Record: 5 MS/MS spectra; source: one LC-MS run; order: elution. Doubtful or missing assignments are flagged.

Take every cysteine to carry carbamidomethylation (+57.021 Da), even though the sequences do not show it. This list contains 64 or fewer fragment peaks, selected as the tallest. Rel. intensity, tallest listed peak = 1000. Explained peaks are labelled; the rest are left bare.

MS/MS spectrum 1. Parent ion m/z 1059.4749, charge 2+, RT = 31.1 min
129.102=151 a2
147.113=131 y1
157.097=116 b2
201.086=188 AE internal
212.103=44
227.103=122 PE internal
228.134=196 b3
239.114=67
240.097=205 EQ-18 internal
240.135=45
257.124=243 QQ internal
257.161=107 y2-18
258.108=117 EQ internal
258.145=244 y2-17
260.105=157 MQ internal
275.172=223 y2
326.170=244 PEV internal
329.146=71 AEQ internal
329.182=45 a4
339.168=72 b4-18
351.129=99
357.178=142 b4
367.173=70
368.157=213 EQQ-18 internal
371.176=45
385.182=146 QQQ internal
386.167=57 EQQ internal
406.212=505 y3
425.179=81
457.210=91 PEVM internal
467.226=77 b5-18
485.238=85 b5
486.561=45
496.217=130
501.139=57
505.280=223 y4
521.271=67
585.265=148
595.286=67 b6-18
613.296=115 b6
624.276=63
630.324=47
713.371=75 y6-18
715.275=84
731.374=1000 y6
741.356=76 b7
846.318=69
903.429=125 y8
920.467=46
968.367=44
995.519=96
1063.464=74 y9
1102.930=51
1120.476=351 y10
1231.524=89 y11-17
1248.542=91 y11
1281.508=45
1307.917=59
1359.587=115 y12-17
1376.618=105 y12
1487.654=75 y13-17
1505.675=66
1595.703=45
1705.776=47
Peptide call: GVAEQQQQQGCGDPEVMQK isolated at M+1
Probability correct: 0.90
Next best: none close
Molecular formula: C84H137N27O33S2 | Order not fixed by the main ion series: G1-V2, G12-D13, P14-E15

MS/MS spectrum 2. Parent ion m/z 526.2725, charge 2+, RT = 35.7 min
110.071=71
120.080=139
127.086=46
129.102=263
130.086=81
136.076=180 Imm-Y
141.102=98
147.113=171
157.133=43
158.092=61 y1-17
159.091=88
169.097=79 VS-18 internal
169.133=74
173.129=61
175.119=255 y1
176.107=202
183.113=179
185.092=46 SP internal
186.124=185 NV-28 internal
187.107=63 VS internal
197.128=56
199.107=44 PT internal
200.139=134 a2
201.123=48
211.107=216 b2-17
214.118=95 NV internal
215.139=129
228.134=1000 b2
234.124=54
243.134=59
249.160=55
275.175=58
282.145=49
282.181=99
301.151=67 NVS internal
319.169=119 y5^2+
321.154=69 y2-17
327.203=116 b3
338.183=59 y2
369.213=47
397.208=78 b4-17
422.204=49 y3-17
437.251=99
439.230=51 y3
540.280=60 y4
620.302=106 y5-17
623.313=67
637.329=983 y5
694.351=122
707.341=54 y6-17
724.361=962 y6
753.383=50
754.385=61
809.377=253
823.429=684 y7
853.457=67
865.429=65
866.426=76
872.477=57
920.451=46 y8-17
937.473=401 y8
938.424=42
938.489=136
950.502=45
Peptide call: INVSPTTYR isolated at M+1
Probability correct: 0.90
Next best: none close
Molecular formula: C46H75N13O15 | Order not fixed by the main ion series: none

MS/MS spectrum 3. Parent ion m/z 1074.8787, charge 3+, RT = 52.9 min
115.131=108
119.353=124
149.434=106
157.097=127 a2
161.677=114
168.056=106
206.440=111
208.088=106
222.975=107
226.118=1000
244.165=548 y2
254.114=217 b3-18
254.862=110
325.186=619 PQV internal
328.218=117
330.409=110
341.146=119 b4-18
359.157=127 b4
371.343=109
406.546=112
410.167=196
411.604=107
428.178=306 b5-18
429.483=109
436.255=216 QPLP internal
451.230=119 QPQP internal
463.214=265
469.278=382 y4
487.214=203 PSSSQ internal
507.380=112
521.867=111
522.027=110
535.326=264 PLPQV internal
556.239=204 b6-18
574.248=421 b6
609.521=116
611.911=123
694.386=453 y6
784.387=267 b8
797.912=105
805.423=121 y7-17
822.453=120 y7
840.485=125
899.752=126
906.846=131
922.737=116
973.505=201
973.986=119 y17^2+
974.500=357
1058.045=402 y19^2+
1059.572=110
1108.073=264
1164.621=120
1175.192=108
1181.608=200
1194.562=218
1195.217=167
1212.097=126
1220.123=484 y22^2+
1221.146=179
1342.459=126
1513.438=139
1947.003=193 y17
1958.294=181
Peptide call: SPSSSQPLPQVPAPAQSQTQ(deam)FHVQPQPQPK
Probability correct: 0.30
Next best: SPSSSQPLPQVPAPAQ(deam)SQTQFHVQPQPQPK (confidence 0.25); SPSSSQPLPQVPAPAQSQ(deam)TQFHVQPQPQPK (confidence 0.20); SPSSSQPLPQVPAPAQSQTQFHVQ(deam)PQPQPK (confidence 0.10)
These differ only in where the modification sits.

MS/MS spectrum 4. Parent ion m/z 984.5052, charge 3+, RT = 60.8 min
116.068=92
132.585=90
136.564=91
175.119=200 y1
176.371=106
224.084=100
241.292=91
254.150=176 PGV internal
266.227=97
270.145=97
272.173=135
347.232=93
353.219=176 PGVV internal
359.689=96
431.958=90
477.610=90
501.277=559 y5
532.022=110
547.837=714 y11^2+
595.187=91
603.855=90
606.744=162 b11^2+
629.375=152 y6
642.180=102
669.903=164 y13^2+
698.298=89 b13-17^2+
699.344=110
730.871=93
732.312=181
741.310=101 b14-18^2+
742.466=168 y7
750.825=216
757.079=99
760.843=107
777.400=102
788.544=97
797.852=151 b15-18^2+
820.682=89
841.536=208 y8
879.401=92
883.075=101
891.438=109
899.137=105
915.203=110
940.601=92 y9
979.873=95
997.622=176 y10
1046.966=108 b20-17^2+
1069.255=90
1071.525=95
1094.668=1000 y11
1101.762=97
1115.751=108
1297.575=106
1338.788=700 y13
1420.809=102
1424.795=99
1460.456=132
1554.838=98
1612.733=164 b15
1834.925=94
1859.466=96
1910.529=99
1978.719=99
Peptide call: EDSENKDHAGEISSLPFPGVVLKPAASR isolated at M+1
Probability correct: 0.90
Next best: none close
Molecular formula: C128H204N36O44 | Order not fixed by the main ion series: E1-E11, I12-L15, P16-F17, P24-S27

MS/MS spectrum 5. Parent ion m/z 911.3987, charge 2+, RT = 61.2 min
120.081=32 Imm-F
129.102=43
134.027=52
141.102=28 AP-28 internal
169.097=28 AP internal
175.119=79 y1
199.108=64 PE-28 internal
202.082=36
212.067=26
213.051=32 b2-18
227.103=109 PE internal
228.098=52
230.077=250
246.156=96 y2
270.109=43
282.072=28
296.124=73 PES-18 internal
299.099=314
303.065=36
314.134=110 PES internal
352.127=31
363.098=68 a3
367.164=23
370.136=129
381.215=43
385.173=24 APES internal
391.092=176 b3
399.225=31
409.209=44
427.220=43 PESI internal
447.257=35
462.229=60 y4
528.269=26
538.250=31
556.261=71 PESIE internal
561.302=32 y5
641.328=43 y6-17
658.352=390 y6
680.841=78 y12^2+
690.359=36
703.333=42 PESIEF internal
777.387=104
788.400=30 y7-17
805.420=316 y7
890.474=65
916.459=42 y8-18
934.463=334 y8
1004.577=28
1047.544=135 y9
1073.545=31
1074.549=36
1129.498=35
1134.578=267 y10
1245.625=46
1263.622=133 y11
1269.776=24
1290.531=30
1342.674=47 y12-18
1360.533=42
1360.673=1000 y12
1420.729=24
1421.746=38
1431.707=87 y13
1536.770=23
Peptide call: DN(deam)CAPESIEFPVSEAR
Probability correct: 0.98
Next best: none close
Molecular formula: C76H116N20O30S | Order not fixed by the main ion series: D1-C3, S13-E14

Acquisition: The biological material was derived from Homo sapiens. Conditions of this sample: clinical group: histologically normal; time: adult; material: platelets; extract: SDS-PAGE gel protein fractionation; method: gel fractionation, LTQ Orbitrap Elite; fraction: 08. The peptides come from proteins digested with trypsin. Precursor fragmentation: HCD.